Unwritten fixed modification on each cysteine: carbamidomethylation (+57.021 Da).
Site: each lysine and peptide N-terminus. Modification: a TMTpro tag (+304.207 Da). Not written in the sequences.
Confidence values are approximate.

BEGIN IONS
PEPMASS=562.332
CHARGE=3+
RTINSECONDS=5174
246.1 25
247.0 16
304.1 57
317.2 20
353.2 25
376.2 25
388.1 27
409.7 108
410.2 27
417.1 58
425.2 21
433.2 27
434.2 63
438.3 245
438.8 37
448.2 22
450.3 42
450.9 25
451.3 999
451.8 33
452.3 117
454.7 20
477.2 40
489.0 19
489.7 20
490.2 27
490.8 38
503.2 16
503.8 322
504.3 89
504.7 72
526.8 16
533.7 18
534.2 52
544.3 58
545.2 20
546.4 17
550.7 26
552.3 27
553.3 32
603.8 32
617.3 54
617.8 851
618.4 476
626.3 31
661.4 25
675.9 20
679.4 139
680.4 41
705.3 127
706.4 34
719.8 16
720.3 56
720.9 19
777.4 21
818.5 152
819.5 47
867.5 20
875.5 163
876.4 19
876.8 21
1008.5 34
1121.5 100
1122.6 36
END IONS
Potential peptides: {"ATDILGMDIK": 0.99}
PTMs: only the fixed ones | Formula: C62[13C]14H131N13[15N]4O22S | Matched intensity: 65% | Source protein: Succinate--CoA ligase [ADP-forming] subunit beta (sucC, A0A291QEH8) | Order not fixed by the main ion series: D3-I4
Fragment matches: y1 (451.3); y3 (679.4); y5 (867.5); y6²⁺ (490.8); b1 (376.2); b2 (477.2); b4 (705.3); b5 (818.5); b5²⁺ (409.7); b6 (875.5); b6²⁺ (438.3); b7²⁺ (503.8); b8 (1121.5); b9²⁺ (617.8); y3-H2O (661.4); b8-H2O²⁺ (552.3); y3 iso1 (680.4); b4 iso1 (706.4); b5 iso1 (819.5); b6 iso1 (876.4); b8 iso1 (1122.6)

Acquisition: organism=Streptomyces formicae. The sample: material: whole-cell biomass; medium: SFM agar; time: 5 days growth. The enzyme used for digestion was trypsin. Instrument: Orbitrap Eclipse (fragmentation by CID). Fragment m/z values are accurate only to about 0.5.